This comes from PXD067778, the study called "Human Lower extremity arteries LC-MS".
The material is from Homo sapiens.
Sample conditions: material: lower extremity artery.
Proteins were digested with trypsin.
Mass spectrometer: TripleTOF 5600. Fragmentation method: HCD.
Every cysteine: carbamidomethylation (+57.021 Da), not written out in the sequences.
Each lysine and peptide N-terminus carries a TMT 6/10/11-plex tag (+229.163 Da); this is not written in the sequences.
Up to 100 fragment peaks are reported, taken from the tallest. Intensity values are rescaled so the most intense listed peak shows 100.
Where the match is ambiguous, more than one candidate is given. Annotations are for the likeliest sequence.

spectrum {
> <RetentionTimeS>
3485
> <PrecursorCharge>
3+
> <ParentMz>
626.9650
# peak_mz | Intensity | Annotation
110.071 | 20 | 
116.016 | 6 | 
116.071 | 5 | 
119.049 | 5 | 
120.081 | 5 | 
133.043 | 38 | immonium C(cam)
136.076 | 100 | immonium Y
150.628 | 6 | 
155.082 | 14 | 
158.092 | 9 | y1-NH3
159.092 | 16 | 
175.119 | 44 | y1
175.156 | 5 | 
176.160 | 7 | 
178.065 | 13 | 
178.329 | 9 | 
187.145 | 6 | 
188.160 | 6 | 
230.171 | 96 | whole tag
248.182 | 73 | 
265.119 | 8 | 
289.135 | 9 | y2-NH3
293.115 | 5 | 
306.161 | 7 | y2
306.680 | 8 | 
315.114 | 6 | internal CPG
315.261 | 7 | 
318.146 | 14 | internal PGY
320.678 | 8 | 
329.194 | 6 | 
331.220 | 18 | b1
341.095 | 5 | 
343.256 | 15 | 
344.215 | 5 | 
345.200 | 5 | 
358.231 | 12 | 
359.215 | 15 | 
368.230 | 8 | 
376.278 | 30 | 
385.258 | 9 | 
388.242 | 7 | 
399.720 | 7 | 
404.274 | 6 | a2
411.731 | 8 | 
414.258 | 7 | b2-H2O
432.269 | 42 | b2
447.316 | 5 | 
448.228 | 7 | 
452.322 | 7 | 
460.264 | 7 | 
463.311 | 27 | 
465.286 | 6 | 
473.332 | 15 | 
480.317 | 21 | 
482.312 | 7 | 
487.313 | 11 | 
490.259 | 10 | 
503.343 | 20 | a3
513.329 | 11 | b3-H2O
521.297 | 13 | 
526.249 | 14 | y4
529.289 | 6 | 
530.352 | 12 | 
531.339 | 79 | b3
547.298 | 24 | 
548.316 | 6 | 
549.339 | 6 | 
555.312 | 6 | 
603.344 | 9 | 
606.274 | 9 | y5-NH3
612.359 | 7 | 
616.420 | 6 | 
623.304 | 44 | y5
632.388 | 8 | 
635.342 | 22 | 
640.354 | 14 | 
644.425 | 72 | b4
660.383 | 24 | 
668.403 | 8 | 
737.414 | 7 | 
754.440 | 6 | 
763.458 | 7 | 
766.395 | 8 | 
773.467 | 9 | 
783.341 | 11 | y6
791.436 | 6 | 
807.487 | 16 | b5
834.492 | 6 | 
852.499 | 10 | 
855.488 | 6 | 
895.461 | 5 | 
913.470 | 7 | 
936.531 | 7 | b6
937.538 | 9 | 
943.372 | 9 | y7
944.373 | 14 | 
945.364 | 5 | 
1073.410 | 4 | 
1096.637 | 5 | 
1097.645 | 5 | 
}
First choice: TTVLYECCPGYMR
How sure: 99%
Modifications: only the fixed ones
Molecular formula: C78[13C]4H128N19[15N]O24S3
Calculated mass: 1877.8677 Da
Precursor mass error: +2.9 ppm
Matched intensity: 47%
Backbone bonds with an ion: 11 of 12
Protein: Periostin (POSTN, Q15063)
Position in protein: 73-85
Measured neutral mass: 1877.873 Da